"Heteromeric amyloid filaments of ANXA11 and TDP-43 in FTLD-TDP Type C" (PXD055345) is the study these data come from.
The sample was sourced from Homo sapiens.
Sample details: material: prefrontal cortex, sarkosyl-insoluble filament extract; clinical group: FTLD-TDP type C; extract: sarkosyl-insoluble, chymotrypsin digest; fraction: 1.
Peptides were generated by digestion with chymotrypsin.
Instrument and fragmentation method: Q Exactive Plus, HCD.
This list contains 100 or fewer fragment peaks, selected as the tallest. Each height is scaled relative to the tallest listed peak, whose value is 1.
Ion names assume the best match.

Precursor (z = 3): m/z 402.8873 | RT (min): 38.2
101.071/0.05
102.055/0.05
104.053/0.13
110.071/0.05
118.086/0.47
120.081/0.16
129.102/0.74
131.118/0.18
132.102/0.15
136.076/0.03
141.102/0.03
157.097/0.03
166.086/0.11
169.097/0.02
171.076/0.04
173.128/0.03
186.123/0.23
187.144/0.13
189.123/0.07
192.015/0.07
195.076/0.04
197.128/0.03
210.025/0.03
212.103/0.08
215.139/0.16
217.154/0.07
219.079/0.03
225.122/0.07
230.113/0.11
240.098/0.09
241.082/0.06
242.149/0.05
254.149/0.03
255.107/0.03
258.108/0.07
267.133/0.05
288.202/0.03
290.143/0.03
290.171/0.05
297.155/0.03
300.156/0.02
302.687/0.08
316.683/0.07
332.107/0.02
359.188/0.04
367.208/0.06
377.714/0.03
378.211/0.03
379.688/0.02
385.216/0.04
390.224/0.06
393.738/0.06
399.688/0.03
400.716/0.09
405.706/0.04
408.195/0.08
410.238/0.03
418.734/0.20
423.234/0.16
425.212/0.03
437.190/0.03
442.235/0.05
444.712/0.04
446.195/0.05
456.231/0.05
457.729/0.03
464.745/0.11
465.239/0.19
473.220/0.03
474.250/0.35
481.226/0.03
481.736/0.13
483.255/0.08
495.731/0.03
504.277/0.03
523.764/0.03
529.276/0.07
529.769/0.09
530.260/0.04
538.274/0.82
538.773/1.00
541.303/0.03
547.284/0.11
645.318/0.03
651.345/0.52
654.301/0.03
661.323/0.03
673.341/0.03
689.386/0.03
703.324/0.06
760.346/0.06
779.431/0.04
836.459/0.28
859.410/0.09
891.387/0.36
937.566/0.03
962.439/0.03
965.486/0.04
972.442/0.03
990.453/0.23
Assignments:
166.086 → y1 +F
267.133 → y2 +T
423.234 → y3 +R
651.345 → y5 +LD
390.224 → y6^2+ +K
836.459 → y7 +G
418.734 → y7^2+
483.255 → y8^2+ +E
547.284 → y9^2+ +Q
242.149 → b2 +IQ
474.250 → y8-H2O^2+
538.274 → y9-H2O^2+
538.773 → y9-NH3^2+
225.122 → b2-NH3
385.216 → internal LDR
101.071 → imm(Q)
102.055 → imm(E)
120.081 → imm(F)
Rank 1: IQEGKLDRTF
Probability: 99%
Other candidates: -
Modifications: none
Chemical formula: C53H87N15O17
Precursor mass error: -0.3 ppm
Matched intensity: 40%
Bond coverage: 8 of 9
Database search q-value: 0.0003
Source protein: NADH dehydrogenase [ubiquinone] 1 beta subcomplex subunit 4 (NDUFB4, O95168)
Residues: 116-125
Neutral mass: 1205.640 Da
Order not shown by the fragments: L6-D7